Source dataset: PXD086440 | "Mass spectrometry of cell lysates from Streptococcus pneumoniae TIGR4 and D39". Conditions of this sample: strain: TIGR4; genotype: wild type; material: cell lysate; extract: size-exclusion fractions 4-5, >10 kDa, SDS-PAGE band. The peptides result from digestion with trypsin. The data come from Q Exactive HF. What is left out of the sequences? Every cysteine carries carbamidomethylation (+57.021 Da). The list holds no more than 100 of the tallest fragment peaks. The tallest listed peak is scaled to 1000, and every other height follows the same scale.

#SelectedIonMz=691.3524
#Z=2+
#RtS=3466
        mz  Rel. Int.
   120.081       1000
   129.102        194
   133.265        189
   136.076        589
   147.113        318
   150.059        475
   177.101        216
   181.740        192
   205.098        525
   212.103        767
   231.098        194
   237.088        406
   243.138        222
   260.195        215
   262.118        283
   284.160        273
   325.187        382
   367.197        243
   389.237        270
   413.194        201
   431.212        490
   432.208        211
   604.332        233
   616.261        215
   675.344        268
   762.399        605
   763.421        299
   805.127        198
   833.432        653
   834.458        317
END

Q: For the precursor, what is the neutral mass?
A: It is 1380.690 Da, since (m/z − 1.00728) × 2 gives that value.

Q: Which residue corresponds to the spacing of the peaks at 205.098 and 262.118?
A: Spacing 57.020 -> glycine (G), residue mass 57.021.

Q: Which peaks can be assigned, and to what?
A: y1 +K 147.113, y3 +LE 389.237, y5 +SQ 604.332, y7 +SA 762.399, y8 +A 833.432, b2 +FG 205.098, b3 +G 262.118, y1-H2O 129.102, a2 177.101, immonium F 120.081

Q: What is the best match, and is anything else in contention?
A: FGGSSLASASQLEK
Probability: 99%

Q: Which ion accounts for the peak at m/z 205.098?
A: m/z 205.098 = b2; the first 2 residues (FG), charge 1+.

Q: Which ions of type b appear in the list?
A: b2 and b3.

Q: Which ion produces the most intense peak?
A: That's immonium F at m/z 120.081, in other words the immonium ion of phenylalanine.